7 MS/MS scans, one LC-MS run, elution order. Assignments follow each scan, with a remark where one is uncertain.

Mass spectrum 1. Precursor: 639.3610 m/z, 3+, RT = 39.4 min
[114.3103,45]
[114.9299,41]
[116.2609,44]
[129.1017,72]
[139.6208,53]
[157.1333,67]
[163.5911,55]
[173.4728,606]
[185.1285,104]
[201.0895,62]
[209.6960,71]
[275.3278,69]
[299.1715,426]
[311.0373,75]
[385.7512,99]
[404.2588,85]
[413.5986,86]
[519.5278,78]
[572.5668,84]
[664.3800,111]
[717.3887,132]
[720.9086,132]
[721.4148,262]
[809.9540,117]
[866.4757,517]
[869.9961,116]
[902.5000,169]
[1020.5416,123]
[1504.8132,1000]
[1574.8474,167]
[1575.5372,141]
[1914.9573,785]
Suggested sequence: LANIAVDKANLEIM[+15.9949]TKR [probable, 90%]
Mass error: +2.7 ppm
Intensity explained: 43%
Backbone bonds with an ion: 7 of 16
Fragment annotation: y13 = 1504.8132, y15^2+ = 866.4757, b3 = 299.1715, y12^2+ = 717.3887, y8 = 1020.5416, y5 = 664.3800, b2 = 185.1285, y3 = 404.2588, a2 = 157.1333

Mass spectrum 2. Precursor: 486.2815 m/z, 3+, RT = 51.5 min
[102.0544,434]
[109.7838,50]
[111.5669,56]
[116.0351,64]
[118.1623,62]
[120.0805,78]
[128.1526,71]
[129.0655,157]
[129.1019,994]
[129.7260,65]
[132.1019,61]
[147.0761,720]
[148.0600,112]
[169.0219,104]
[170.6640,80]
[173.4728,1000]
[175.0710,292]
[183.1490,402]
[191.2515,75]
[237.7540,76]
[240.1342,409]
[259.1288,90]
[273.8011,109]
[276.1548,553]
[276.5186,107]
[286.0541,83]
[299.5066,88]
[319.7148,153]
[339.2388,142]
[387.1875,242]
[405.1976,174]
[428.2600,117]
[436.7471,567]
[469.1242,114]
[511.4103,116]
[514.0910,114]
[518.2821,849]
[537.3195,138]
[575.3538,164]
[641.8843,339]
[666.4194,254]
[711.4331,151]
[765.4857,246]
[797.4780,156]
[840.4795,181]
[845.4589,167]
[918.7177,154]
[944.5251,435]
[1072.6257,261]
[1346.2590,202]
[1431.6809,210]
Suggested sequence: SSPLKVDLVLEKE [confident, 99%]
Mass error: +2.9 ppm
Intensity explained: 45%
Backbone bonds with an ion: 9 of 12
Fragment annotation: y4 = 518.2821, a2 = 147.0761, y2 = 276.1548, y8 = 944.5251, immonium E = 102.0544, y11^2+ = 641.8843, b2 = 175.0710, y9 = 1072.6257, internal PLKVDL = 666.4194, y3-H2O = 387.1875, b8 = 840.4795, y3 = 405.1976, y7 = 845.4589, internal PLK = 339.2388, y11^3+ = 428.2600, y1 = 148.0600, y2-NH3 = 259.1288

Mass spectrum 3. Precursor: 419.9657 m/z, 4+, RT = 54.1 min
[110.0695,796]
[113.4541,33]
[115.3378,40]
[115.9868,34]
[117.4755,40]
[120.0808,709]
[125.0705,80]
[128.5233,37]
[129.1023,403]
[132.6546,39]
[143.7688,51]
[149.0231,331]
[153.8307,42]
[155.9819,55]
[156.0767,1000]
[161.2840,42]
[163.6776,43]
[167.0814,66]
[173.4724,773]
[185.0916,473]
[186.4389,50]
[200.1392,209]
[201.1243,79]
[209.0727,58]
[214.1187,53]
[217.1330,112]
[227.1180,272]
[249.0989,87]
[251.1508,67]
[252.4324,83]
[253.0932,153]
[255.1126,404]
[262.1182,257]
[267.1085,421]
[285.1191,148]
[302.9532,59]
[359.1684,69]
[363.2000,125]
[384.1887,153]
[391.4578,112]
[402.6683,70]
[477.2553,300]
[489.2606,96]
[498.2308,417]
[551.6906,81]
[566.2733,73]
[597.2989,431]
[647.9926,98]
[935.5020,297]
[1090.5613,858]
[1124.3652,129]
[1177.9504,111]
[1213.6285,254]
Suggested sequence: DPFNIHDLKVNVEH [confident, 99%]
Mass error: +1.1 ppm
Intensity explained: 60%
Backbone bonds with an ion: 8 of 13
Fragment annotation: y1 = 156.0767, y9 = 1090.5613, immonium H = 110.0695, immonium F = 120.0808, a2 = 185.0916, y5 = 597.2989, y2-H2O = 267.1085, y4 = 498.2308, y8^2+ = 477.2553, y8-H2O = 935.5020, internal FN = 262.1182, internal HD = 253.0932, y3 = 384.1887, y2 = 285.1191, y6^2+ = 363.2000, internal PFN = 359.1684, internal IH = 251.1508, internal VN = 214.1187

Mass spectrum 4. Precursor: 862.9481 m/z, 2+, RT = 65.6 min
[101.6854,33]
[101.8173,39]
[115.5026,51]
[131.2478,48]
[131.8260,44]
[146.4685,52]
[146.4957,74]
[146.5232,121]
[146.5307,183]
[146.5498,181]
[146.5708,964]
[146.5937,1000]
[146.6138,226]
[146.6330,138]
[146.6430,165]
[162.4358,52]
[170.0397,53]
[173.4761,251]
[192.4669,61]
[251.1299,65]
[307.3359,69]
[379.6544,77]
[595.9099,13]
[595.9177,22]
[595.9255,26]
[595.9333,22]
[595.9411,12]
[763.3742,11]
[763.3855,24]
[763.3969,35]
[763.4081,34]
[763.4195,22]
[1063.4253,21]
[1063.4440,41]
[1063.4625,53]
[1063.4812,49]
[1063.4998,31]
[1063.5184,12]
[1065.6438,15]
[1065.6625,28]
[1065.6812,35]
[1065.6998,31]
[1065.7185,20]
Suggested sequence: unassigned

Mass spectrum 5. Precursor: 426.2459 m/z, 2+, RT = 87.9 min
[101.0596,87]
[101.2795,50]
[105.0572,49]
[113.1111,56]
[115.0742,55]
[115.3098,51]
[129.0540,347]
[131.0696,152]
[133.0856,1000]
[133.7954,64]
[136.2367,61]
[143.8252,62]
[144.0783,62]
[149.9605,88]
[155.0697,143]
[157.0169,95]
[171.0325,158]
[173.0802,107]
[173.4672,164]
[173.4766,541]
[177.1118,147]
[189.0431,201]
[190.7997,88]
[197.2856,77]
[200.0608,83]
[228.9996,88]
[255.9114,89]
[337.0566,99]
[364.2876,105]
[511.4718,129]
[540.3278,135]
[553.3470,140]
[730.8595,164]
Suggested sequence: none found

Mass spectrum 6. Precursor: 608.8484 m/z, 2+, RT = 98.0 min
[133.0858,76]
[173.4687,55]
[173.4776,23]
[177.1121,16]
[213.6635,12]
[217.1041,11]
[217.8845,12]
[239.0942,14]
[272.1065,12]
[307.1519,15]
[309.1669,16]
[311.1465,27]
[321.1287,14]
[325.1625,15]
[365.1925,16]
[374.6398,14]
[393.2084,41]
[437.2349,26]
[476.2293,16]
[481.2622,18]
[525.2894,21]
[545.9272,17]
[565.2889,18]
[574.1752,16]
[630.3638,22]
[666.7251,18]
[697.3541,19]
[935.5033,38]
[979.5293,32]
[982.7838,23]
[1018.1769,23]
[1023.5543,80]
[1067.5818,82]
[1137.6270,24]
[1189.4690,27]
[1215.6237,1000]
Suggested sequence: unknown

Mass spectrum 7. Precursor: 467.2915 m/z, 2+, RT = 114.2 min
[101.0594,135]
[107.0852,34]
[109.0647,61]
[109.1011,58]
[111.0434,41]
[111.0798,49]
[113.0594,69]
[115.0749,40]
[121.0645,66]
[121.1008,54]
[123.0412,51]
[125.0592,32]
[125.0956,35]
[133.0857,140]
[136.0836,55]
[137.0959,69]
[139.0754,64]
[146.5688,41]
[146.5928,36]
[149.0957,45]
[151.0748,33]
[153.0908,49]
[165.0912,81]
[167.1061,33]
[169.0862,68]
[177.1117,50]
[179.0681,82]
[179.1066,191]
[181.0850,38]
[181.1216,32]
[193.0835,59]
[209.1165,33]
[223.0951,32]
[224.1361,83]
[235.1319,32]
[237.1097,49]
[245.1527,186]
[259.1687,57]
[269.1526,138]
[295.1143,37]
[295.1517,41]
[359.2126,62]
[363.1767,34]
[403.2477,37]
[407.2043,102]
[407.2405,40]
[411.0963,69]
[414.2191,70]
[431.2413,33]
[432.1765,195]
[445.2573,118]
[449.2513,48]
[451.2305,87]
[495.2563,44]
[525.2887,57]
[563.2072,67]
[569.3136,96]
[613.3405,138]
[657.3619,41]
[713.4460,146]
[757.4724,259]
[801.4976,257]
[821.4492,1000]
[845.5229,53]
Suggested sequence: none found

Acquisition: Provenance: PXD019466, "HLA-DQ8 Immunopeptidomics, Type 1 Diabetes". The sample comes from Homo sapiens. Sample preparation did not include digestion with a protease. MS/MS acquired on Orbitrap Fusion.